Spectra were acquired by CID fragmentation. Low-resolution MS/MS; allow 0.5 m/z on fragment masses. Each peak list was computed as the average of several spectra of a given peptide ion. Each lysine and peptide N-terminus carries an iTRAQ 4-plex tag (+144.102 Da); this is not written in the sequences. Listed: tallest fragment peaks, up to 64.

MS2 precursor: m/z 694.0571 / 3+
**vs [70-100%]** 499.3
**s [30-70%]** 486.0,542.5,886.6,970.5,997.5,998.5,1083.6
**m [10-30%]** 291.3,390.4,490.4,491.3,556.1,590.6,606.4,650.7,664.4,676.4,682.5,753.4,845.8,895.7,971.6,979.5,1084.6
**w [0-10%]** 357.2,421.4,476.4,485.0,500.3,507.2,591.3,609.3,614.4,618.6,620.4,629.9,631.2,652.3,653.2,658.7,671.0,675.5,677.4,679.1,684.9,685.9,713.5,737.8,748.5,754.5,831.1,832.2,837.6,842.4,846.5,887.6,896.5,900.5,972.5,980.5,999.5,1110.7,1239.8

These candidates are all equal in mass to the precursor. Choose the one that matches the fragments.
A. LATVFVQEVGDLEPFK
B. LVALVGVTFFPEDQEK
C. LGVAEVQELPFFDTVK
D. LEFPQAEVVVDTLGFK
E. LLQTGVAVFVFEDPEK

Choice C (LGVAEVQELPFFDTVK).

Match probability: 99%
Assignments:
m/z 291.3: y1
m/z 390.4: y2
m/z 486.0: b8++
m/z 491.3: y3
m/z 499.3: y7++
m/z 542.5: b9++
m/z 556.1: y8++
m/z 606.4: y4
m/z 614.4: b5
m/z 620.4: y9++
m/z 664.4: b11++
m/z 713.5: b6
m/z 737.8: b12++
m/z 753.4: y5
m/z 754.5: y5 isotope
m/z 845.8: b14++
m/z 886.6: b15-H2O++
m/z 895.7: b15++
m/z 900.5: y6
m/z 970.5: b8
m/z 971.6: b8 isotope
m/z 979.5: y7-H2O
m/z 997.5: y7
m/z 998.5: y7 isotope
m/z 1083.6: b9
m/z 1084.6: b9 isotope
m/z 1110.7: y8
m/z 1239.8: y9